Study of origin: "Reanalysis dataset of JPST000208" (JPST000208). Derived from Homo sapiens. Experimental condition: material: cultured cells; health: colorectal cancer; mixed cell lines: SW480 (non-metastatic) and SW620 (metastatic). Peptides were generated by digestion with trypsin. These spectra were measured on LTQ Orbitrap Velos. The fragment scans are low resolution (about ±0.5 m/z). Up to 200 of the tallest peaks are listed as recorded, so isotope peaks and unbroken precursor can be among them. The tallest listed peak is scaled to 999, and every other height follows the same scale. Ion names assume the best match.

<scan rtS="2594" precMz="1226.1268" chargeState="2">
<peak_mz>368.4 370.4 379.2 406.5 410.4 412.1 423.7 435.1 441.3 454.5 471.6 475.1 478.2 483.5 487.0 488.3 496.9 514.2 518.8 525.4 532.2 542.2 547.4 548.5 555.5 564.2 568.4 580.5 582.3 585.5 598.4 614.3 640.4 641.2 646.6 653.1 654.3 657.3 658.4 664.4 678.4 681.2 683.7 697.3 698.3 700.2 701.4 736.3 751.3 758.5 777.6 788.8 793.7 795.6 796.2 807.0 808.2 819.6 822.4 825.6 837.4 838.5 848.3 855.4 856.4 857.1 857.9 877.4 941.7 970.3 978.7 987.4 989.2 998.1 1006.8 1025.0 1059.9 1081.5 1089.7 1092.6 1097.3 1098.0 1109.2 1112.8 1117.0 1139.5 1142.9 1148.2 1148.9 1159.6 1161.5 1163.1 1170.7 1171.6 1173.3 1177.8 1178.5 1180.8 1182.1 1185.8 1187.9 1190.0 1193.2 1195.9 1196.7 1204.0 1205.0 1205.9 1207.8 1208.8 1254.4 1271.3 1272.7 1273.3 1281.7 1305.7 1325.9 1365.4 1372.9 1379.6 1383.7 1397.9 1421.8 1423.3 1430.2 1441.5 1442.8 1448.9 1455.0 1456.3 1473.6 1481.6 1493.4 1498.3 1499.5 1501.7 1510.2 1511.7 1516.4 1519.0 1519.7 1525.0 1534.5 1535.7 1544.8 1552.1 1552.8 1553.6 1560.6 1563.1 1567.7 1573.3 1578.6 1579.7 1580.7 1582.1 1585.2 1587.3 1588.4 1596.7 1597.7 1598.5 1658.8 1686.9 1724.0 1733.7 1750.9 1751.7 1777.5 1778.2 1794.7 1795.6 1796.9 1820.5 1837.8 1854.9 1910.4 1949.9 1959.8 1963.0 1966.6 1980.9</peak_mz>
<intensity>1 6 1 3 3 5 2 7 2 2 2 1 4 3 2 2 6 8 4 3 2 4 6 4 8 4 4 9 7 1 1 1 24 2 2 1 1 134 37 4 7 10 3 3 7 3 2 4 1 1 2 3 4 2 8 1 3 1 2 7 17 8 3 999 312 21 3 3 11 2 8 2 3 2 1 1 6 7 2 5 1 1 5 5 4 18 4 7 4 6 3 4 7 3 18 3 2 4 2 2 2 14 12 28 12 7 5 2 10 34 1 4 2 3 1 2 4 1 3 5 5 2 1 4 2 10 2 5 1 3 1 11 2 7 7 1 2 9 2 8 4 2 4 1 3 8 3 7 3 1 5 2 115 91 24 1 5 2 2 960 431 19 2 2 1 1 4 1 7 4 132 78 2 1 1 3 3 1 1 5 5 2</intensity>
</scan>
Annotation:
y8: 855.4
y16: 1794.7
b6: 657.3
b14: 1596.7
b6-17: 640.4
b14-18: 1578.6
b6-17 13C: 641.2
b6 13C: 658.4
y8 13C: 856.4
b14 13C: 1597.7
y16 13C: 1795.6
Likeliest peptide: RGEQADHFTQTPLDPGSQVLVR
Probability: 0.60